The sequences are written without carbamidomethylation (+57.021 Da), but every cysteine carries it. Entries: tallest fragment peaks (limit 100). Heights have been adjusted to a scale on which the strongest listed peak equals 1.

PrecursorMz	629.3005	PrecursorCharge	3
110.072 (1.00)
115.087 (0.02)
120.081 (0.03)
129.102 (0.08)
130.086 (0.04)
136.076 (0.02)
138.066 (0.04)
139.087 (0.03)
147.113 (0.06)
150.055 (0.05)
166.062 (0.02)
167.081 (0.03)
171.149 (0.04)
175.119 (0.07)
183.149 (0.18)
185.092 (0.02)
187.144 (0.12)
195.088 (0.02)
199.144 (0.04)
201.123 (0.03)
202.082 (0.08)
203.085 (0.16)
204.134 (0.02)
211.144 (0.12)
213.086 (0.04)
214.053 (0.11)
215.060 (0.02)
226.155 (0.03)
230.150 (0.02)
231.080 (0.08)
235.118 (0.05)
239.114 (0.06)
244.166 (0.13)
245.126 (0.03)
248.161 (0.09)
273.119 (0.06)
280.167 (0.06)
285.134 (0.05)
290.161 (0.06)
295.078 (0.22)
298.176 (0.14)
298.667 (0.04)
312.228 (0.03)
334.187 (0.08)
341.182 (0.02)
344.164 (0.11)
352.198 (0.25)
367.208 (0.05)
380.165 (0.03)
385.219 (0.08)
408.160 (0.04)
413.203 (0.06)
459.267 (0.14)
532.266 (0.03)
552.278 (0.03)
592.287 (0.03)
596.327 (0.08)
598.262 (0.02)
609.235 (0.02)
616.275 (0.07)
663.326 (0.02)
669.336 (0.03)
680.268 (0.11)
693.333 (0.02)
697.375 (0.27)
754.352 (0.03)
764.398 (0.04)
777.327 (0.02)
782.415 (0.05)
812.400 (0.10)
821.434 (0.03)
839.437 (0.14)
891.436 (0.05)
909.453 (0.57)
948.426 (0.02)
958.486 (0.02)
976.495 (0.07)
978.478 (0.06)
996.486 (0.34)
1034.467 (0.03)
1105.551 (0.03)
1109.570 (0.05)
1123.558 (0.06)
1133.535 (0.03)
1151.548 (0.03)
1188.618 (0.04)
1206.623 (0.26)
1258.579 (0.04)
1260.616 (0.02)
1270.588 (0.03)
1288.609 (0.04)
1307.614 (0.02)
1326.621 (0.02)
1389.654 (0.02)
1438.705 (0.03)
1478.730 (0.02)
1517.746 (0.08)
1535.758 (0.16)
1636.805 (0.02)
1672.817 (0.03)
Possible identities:
- M[Oxidation]M[Oxidation]ISGGAPLSPDTHGQVR [99%]
Modifications: oxidation on M1 and oxidation on M2
Calculated monoisotopic mass: 1884.8822 Da
Precursor mass error: -1.3 ppm
Share of listed intensity explained: 61%
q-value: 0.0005
Residues whose order the peaks leave open: S4-G6, G15-V17
Ions assigned:
y1+: 175.119
y4+: 459.267
y5+: 596.327
y5++: 298.667
y6+: 697.375
y7+: 812.400
y8+: 909.453
y9+: 996.486
y10+: 1109.570
y11+: 1206.623
y15+: 1478.730
b2+: 295.078
b3+: 408.160
b6+: 609.235
b7+: 680.268
b8+: 777.327
y3-NH3+: 385.219
y8-H2O+: 891.436
y9-H2O+: 978.478
y11-H2O+: 1188.618
b2-CH4SO+: 231.080
b3-CH4SO+: 344.164
b7-CH4SO+: 616.275
a3+: 380.165
SP-H2O internal: 167.081
PL-CO internal: 183.149
SP internal: 185.092
HG internal: 195.088
IS internal: 201.123
SGG internal: 202.082
PL internal: 211.144
PD internal: 213.086
TH internal: 239.114
SGGA internal: 273.119
PLS-H2O internal: 280.167
PLS internal: 298.176
LSPD internal: 413.203
imm(H): 110.072

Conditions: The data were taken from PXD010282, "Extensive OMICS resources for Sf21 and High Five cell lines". Species in the dataset: Spodoptera frugiperda and Trichoplusia ni. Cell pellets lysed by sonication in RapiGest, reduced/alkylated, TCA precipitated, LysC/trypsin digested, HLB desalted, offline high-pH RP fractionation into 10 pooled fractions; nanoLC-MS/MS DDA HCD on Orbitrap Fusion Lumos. Sample conditions: strain: Sf21; material: cells; extract: tryptic peptides, high pH reversed-phase prefractionated; method: MaxQuant Andromeda peak list, HCD FTMS. The digestion used trypsin. Charge deconvolution was applied to those fragments whose charge was readable.